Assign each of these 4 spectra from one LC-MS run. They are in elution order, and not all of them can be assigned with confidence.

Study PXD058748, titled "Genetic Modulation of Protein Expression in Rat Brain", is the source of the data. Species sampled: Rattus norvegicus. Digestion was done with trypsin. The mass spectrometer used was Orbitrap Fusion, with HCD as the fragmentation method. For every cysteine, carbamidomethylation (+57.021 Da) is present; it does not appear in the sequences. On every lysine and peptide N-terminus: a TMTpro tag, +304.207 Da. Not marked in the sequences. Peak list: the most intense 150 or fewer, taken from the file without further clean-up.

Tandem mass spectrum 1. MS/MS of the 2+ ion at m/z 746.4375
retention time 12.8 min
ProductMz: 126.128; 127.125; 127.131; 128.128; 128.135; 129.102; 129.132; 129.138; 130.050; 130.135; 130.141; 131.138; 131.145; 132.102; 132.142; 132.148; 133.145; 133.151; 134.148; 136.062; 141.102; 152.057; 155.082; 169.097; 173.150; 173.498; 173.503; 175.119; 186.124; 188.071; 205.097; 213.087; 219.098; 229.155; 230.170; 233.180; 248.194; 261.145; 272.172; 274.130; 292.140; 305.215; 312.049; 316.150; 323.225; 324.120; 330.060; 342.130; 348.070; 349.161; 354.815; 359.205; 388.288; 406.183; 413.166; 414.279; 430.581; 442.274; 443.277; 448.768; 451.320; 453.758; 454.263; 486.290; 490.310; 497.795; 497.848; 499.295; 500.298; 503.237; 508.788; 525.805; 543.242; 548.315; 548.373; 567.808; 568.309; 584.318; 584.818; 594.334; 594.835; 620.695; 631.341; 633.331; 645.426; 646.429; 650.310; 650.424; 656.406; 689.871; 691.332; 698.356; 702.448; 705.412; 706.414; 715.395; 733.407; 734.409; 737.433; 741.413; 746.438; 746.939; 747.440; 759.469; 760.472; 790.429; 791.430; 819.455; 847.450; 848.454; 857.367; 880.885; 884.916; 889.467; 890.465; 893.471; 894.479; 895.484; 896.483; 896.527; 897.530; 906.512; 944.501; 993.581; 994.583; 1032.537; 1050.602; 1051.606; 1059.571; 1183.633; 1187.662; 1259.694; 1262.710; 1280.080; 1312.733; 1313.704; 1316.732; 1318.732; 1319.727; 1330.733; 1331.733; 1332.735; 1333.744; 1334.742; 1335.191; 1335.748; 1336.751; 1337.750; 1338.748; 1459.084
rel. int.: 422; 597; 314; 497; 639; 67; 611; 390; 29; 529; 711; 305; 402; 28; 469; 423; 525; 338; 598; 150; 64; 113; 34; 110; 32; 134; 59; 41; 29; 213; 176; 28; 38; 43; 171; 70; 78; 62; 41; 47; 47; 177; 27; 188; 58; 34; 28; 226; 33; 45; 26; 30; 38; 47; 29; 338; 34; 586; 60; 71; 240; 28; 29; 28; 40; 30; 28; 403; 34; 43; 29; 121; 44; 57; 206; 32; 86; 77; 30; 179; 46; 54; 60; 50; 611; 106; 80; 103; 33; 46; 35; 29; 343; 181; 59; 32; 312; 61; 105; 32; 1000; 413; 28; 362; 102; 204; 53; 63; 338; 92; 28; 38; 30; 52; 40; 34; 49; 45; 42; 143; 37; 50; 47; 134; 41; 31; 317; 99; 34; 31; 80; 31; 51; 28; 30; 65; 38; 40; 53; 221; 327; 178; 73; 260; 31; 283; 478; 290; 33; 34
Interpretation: HGPHGGPPK - almost certain
Calculated monoisotopic mass: 1490.8603 Da; Mass error: +0.1 ppm; From protein: IQ motif and SEC7 domain-containing protein 1 (Iqsec1, A0A0G2JUG7); Protein's organism: Rattus norvegicus
Fragment matches: y1+ (451.32), y2+ (548.37), y3+ (645.43), y4+ (702.45), y5+ (759.47), y6+ (896.53), y6++ (448.77), y7+ (993.58), y8+ (1050.60), y8++ (525.81), b1+ (442.27), b2+ (499.30), b4+ (733.41), b5+ (790.43), b6+ (847.45), b7+ (944.50), b4-H2O+ (715.40), a1+ (414.28), a4+ (705.41), a6+ (819.46), parent-H2O++ (737.43), parent++ (746.44), GP internal (155.08), GPH internal (292.14), GPHG internal (349.16), tag ion (305.22), reporter (126.13), reporter (127.13), reporter (127.13), reporter (128.13), reporter (128.14), reporter (129.13), reporter (129.14), reporter (130.14), reporter (130.14), reporter (131.14), reporter (131.15), reporter (132.14), reporter (132.15), reporter (133.15), reporter (133.15), reporter (134.15), b1+ 13C (443.28), b2+ 13C (500.30), y3+ 13C (646.43), a4+ 13C (706.41), b4+ 13C (734.41), parent++ 13C (746.94), parent++ 13C2 (747.44), y5+ 13C (760.47), b5+ 13C (791.43), b6+ 13C (848.45), y6+ 13C (897.53), y7+ 13C (994.58), y8+ 13C (1051.61)

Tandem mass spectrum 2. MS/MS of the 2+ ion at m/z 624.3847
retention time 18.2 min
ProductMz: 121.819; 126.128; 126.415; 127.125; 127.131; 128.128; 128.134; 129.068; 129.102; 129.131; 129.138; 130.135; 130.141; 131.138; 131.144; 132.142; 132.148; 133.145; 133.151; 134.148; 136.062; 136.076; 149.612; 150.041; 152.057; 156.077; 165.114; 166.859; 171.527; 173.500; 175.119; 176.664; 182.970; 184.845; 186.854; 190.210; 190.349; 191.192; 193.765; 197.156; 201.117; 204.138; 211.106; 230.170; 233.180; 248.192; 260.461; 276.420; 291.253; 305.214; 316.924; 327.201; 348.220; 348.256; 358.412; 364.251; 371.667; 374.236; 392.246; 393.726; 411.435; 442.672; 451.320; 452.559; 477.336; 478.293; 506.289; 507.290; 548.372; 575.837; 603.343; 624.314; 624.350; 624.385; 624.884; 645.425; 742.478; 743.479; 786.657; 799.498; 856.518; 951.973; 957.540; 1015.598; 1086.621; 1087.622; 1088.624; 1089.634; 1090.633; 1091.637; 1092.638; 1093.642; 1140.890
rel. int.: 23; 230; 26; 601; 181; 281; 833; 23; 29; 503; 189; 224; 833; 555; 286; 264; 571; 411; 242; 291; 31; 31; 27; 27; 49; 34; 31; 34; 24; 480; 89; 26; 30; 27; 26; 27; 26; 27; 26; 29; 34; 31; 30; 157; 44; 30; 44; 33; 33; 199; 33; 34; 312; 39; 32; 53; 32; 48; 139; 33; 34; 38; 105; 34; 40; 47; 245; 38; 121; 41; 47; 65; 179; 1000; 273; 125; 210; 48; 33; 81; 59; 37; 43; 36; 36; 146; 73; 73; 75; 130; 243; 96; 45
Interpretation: SGGPPPK - almost certain
Calculated monoisotopic mass: 1246.7531 Da; Mass error: +1.4 ppm
Fragment matches: y1+ (451.32), y2+ (548.37), y3+ (645.43), y4+ (742.48), y5+ (799.50), y6+ (856.52), b1+ (392.25), b3+ (506.29), b4+ (603.34), a1+ (364.25), a3+ (478.29), parent++ (624.39), tag ion (305.21), reporter (126.13), reporter (127.13), reporter (127.13), reporter (128.13), reporter (128.13), reporter (129.13), reporter (129.14), reporter (130.14), reporter (130.14), reporter (131.14), reporter (131.14), reporter (132.14), reporter (132.15), reporter (133.15), reporter (133.15), reporter (134.15), b3+ 13C (507.29), parent++ 13C (624.88), y4+ 13C (743.48)

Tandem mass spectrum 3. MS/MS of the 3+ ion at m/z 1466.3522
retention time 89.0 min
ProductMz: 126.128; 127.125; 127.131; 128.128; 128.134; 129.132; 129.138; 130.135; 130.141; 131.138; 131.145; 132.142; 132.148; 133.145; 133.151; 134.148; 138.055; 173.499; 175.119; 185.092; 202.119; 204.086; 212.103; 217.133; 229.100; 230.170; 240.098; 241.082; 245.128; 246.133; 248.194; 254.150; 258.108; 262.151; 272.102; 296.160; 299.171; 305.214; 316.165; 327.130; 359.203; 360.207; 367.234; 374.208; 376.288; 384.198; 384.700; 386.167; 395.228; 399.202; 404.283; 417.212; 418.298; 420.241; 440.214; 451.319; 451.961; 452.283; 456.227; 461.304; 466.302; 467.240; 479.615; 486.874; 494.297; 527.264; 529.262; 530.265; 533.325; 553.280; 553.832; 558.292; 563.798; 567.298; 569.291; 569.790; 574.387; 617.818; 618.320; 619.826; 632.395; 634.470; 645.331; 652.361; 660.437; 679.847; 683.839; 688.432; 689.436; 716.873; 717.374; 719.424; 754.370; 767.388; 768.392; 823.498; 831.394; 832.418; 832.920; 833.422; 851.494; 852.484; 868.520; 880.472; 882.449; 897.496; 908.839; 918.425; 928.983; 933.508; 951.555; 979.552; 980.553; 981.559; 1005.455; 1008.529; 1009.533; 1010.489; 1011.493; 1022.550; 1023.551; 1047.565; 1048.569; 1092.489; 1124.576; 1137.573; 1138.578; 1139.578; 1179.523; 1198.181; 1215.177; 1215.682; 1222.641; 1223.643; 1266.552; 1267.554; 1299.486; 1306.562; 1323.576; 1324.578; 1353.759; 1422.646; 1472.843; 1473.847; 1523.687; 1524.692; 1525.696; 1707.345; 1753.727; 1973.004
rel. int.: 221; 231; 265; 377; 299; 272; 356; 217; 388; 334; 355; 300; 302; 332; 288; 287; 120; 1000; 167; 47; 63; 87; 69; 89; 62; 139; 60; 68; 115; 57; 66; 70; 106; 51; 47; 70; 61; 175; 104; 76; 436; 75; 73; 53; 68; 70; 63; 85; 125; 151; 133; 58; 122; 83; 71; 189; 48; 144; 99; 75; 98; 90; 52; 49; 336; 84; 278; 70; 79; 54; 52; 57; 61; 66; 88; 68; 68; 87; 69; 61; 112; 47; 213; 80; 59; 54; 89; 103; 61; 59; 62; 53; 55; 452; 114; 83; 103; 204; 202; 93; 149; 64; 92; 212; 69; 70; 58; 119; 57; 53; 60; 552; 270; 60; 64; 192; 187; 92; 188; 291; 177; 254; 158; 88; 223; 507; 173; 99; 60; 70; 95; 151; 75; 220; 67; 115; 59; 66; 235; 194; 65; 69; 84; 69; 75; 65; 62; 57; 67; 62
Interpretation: M(+15.99)YTDIQEPMLNAAQEQFGGNPFATVGSSSSSGEGTQPSR - about even / MYTDIQEPM(+15.99)LNAAQEQFGGNPFATVGSSSSSGEGTQPSR - less likely
The site of the modification is ambiguous.
From protein: Ubiquilin 2 (Ubqln2, D4AA63); Protein's organism: Rattus norvegicus
Fragment matches (best match): y1+ (175.12), y2+ (262.15), y3+ (359.20), y6+ (645.33), y9+ (918.43), y10+ (1005.46), y11+ (1092.49), y12+ (1179.52), y13+ (1266.55), y14+ (1323.58), y15+ (1422.65), y16+ (1523.69), b4+ (831.39), b3-CH4SO+ (652.36), b4-CH4SO+ (767.39), b5-CH4SO+ (880.47), b6-CH4SO+ (1008.53), b7-CH4SO+ (1137.57), tag ion (305.21), reporter (126.13), reporter (127.13), reporter (127.13), reporter (128.13), reporter (128.13), reporter (129.13), reporter (129.14), reporter (130.14), reporter (130.14), reporter (131.14), reporter (131.15), reporter (132.14), reporter (132.15), reporter (133.15), reporter (133.15), reporter (134.15), y3+ 13C (360.21), b4-CH4SO+ 13C (768.39), b6-CH4SO+ 13C (1009.53), b7-CH4SO+ 13C (1138.58), b7-CH4SO+ 13C2 (1139.58), y14+ 13C (1324.58), y16+ 13C (1524.69), y16+ 13C2 (1525.70)

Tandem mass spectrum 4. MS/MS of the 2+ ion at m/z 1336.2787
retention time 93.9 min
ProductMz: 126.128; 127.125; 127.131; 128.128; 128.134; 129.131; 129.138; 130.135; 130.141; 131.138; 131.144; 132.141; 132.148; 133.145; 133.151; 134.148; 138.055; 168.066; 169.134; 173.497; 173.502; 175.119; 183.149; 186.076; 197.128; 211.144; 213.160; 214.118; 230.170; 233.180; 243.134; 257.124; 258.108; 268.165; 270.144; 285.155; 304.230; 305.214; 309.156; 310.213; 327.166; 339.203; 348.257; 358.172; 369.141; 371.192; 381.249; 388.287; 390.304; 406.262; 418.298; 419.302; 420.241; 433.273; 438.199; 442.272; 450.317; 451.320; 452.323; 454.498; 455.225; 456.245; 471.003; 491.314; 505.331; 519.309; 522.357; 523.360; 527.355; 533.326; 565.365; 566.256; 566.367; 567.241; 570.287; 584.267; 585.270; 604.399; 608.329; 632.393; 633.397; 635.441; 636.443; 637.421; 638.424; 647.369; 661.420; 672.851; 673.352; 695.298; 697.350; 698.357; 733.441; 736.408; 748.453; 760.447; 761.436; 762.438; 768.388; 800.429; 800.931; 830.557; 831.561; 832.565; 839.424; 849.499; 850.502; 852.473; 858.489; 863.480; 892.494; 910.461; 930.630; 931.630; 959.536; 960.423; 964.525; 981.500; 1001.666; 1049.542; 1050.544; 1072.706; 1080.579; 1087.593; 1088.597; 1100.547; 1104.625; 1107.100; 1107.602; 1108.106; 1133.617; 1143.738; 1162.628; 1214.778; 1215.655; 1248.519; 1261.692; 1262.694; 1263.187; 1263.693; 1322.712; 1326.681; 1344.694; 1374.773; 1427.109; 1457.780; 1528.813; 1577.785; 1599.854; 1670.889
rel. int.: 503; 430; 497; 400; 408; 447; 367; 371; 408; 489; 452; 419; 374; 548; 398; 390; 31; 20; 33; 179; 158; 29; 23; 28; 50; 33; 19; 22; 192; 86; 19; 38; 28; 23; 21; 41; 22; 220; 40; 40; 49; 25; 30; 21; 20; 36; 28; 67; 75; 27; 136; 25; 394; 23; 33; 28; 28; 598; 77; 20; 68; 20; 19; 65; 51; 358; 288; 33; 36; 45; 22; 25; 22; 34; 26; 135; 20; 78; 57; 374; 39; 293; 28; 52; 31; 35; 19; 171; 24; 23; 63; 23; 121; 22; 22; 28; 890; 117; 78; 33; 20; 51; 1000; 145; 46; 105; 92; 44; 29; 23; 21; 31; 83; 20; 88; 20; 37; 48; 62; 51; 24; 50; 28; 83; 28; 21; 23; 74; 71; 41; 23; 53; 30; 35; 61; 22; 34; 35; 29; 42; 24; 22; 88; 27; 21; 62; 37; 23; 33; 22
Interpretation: DVLEPTQQELAAAAVPVLAK - almost certain
Calculated monoisotopic mass: 2670.5453 Da; Mass error: -0.9 ppm; From protein: A-kinase anchor protein 12 (Akap12, Q5QD51); Protein's organism: Rattus norvegicus
Fragment matches: y1+ (451.32), y2+ (522.36), y3+ (635.44), y5+ (831.56), y6+ (930.63), y7+ (1001.67), y8+ (1072.71), y9+ (1143.74), y10+ (1214.78), b1+ (420.24), b2+ (519.31), b3+ (632.39), b4+ (761.44), b5+ (858.49), b6+ (959.54), b7+ (1087.59), b8+ (1215.66), b9+ (1344.69), b10+ (1457.78), b11+ (1528.81), b12+ (1599.85), b13+ (1670.89), y2-NH3+ (505.33), b9-H2O+ (1326.68), a2+ (491.31), a3+ (604.40), a4+ (733.44), VP-CO internal (169.13), VP internal (197.13), VL internal (213.16), AAA internal (214.12), LE internal (243.13), QQ internal (257.12), QE internal (258.11), AVP internal (268.17), AAAA internal (285.16), PTQ-H2O internal (309.16), PVL internal (310.21), PTQ internal (327.17), AAVP internal (339.20), TQQ internal (358.17), QEL internal (371.19), PVLA internal (381.25), PTQQ internal (455.23), PTQQE internal (584.27), PTQQEL internal (697.35), tag ion (305.21), reporter (126.13), reporter (127.13), reporter (127.13), reporter (128.13), reporter (128.13), reporter (129.13), reporter (129.14), reporter (130.14), reporter (130.14), reporter (131.14), reporter (131.14), reporter (132.14), reporter (132.15), reporter (133.15), reporter (133.15), reporter (134.15), y1+ 13C (452.32), y2+ 13C (523.36), PTQQE internal 13C (585.27), b3+ 13C (633.40), y3+ 13C (636.44), PTQQEL internal 13C (698.36), b4+ 13C (762.44), y5+ 13C (832.57), y6+ 13C (931.63), b7+ 13C (1088.60)